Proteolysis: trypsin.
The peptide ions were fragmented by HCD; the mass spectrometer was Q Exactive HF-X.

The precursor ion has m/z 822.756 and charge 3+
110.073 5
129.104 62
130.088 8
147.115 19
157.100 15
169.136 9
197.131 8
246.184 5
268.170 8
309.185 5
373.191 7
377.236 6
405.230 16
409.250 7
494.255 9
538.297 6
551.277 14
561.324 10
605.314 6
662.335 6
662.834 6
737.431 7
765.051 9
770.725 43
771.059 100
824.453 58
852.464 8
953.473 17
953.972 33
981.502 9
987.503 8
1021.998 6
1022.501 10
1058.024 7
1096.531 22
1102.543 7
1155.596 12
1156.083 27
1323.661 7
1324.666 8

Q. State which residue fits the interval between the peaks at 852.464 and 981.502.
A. They sit 129.038 apart, and that matches glutamate (E) (residue mass 129.043).

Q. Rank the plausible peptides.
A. GVPVAHPENLENLDEDAKEYVK
Posterior probability: 99%

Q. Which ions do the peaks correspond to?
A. 110.07 (imm. H); 129.10 (a(2)+); 130.09 (y(1)-NH3+); 147.12 (y(1)+); 157.10 (b(2)+); 246.18 (y(2)+); 268.17 (internal PVA); 405.23 (internal PVAH); 409.25 (y(3)+); 538.30 (y(4)+); 561.32 (b(6)+); 605.31 (y(10)++); 662.34 (y(11)++); 662.83 (y(11)++ iso1); 737.43 (y(6)+); 770.73 (y(20)+++); 771.06 (y(20)+++ iso1); 852.46 (y(7)+); 953.47 (y(16)++); 953.97 (y(16)++ iso1); 981.50 (y(8)+); 1022.00 (y(17)++); 1022.50 (y(17)++ iso1); 1096.53 (y(9)+); 1323.66 (y(11)+); 1324.67 (y(11)+ iso1)